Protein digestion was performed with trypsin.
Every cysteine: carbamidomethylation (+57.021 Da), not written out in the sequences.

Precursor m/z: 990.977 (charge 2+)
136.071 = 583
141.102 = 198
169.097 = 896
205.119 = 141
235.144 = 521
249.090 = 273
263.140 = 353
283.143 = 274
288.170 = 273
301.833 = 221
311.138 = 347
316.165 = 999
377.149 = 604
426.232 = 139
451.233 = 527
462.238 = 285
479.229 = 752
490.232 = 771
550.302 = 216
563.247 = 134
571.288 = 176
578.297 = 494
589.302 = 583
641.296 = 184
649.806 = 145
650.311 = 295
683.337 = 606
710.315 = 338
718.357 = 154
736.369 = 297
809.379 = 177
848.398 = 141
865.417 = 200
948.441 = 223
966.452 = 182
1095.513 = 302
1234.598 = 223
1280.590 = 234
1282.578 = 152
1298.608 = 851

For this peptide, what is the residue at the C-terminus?
Serine, written S.

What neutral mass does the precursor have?
The expression (m/z − 1.00728) × 2 evaluates to 1979.939 Da.

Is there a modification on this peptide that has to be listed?
Yes, the peptide bears oxidation on M1.

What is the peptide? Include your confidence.
1. M(+15.99)TQIVFETFNAPAFYVS (prob. 0.99)

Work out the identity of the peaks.
205.119 is y2 | 249.090 is b2 | 316.165 is internal PAF | 377.149 is b3 | 426.232 is b4-CH4SO | 462.238 is a4 | 479.229 is internal PAFY | 490.232 is b4 | 571.288 is b5-H2O | 578.297 is internal PAFYV | 589.302 is b5 | 683.337 is y6 | 718.357 is b6-H2O | 736.369 is b6 | 865.417 is b7 | 948.441 is b8-H2O | 966.452 is b8 | 1095.513 is b9-H2O | 1280.590 is b11-H2O | 1298.608 is b11

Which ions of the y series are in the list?
y2 and y6.

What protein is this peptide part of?
Actin (SMACR_04416, A0A8S8ZT67), residues 119 to 135 (not unique: other genes encoding it, 1).